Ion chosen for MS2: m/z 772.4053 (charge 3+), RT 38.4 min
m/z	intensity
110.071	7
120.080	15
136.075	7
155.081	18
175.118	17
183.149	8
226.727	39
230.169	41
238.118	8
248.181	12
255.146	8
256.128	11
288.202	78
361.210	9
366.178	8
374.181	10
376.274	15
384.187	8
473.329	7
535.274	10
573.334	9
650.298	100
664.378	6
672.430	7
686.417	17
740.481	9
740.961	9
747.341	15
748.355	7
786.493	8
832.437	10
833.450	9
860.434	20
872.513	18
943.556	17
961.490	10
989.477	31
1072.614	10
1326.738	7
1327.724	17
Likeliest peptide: [TMT6plex]-MSSDPLEPGTQASVLVADIR - secure, 99%
Theoretical neutral mass: 2314.2042 Da | Precursor mass error: -4.4 ppm | Bonds covered: 11 of 19 | Organism: Arabidopsis thaliana | Observed mass: 2314.194 Da
Fragment matches: [(155.08, "internal-PG"), (175.12, "y1"), (230.17, "cleaved tag"), (238.12, "internal-PGT-H2O"), (256.13, "internal-PGT"), (288.20, "y2"), (361.21, "b1"), (384.19, "internal-PGTQ"), (535.27, "b3"), (573.33, "y5"), (650.30, "b4"), (686.42, "y6"), (832.44, "a6"), (833.45, "y16^2"), (860.43, "b6"), (872.51, "y8"), (943.56, "y9"), (961.49, "a7"), (989.48, "b7"), (1326.74, "y13")]

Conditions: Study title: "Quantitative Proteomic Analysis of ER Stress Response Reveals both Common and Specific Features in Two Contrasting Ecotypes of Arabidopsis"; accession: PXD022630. Sample: Arabidopsis thaliana. The study compares the proteome response to endoplasmic reticulum stress, induced by tunicamycin, in seedlings of two Arabidopsis ecotypes (Col and Ler) differing in stress sensitivity, with a bzip28 bzip60 double mutant in the Col background as a further control. Untreated and treated seedlings were analysed in three biological replicates using TMT isobaric labelling, so each run holds a mix of conditions. Sample details: material: whole seedlings. Cleavage enzyme: trypsin. The spectra come from Q Exactive, and fragmentation was by HCD.